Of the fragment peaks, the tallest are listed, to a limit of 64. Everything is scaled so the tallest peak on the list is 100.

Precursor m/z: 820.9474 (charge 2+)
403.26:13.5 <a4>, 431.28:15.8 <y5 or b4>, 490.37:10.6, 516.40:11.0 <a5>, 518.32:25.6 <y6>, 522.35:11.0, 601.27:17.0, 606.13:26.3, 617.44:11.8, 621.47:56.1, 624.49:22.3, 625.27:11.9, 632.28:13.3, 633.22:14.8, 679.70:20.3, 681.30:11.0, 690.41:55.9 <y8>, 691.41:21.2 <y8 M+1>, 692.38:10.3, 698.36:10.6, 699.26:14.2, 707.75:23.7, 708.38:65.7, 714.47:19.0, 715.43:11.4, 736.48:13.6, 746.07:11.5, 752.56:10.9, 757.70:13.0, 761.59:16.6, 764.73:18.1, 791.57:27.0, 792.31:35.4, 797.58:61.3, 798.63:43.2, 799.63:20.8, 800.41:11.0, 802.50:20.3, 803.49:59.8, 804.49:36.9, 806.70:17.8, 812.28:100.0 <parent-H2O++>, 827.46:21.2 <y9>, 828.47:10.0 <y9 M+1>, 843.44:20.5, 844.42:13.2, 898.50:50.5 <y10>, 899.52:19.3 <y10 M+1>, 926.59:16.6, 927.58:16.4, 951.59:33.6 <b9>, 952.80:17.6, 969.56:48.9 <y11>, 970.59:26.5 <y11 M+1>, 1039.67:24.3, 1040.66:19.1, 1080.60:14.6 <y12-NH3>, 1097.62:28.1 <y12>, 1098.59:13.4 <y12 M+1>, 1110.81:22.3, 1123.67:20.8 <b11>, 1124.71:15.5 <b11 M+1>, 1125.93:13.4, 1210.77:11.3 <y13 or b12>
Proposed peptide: LLGFLQAAHGDSAGGVK, 99%
Mods: none
Molecular formula: C73H117N21O22
Theoretical neutral mass: 1639.8682 Da
Error: +7.3 ppm
Backbone bonds with an ion: 6 of 16
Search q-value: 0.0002
Protein: Translation initiation factor IF-2 (infB, A0A1E7YJR0)
Location: 45-61
Taxon: Acidithiobacillus caldus
Neutral mass: 1639.880 Da

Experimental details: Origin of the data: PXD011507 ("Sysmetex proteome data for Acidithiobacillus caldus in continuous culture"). Source species: Acidithiobacillus caldus. Proteolysis was carried out with trypsin. Instrument: LTQ Orbitrap Elite, CID. Fragment masses are of low resolution, good to about 0.5 m/z.